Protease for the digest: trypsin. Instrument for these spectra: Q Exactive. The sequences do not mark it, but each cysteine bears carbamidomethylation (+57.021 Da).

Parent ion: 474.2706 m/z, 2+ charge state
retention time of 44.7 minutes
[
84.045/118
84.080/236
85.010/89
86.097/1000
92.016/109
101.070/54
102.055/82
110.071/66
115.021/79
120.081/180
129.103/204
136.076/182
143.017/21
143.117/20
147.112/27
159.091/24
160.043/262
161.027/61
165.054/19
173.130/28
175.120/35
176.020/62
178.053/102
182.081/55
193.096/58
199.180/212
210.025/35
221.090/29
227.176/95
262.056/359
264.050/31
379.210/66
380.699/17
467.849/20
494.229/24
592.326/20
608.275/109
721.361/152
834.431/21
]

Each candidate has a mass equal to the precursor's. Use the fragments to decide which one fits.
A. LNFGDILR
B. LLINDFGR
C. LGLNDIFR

B fits best. The b and y ions that match come to 2 for A, 7 for B and 2 for C.

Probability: 99%
What each peak is: 86.097 immonium L/I | 120.081 immonium F | 175.120 y1 | 199.180 a2 | 227.176 b2 | 379.210 y3 | 494.229 y4 | 608.275 y5 | 721.361 y6 | 834.431 y7